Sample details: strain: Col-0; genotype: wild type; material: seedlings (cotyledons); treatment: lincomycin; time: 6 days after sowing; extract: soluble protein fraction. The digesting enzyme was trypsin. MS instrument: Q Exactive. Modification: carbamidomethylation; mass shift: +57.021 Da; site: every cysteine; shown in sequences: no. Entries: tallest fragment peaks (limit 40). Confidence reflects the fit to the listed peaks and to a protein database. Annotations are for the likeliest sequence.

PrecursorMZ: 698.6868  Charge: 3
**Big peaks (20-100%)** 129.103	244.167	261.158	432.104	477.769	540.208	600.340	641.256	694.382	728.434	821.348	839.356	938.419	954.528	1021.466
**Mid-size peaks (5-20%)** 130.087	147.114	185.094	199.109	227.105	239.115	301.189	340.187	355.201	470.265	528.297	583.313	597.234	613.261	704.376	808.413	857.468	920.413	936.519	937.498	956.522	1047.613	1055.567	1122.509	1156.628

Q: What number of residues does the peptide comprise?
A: Peptide length = 19 residues.

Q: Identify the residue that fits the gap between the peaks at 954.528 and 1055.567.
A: Here the gap is 101.039, a match for threonine (T) with its residue mass of 101.048.

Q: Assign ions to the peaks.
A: {"y1": 147.114, "y2": 261.158, "y5": 600.340, "y6": 728.434, "y7": 857.468, "y8": 954.528, "y8 2+": 477.769, "y9": 1055.567, "y9 2+": 528.297, "y10": 1156.628, "b5": 540.208, "b6": 641.256, "b8": 839.356, "b9": 938.419, "y1-H2O": 129.103, "y1-NH3": 130.087, "y5-NH3": 583.313, "y8-H2O": 936.519, "y8-NH3": 937.498, "b8-H2O": 821.348, "b9-H2O": 920.413, "b10-H2O": 1021.466, "b11-H2O": 1122.509, "a6": 613.261, "int(TP)": 199.109, "int(PE)": 227.105, "int(HT)": 239.115, "int(PLE)": 340.187, "int(PEK)": 355.201, "int(PEKPLE)": 694.382}

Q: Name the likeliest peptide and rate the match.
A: [+42.0106]-ASDSHTPTVTTPEKPLENK 99%

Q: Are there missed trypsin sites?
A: There are none.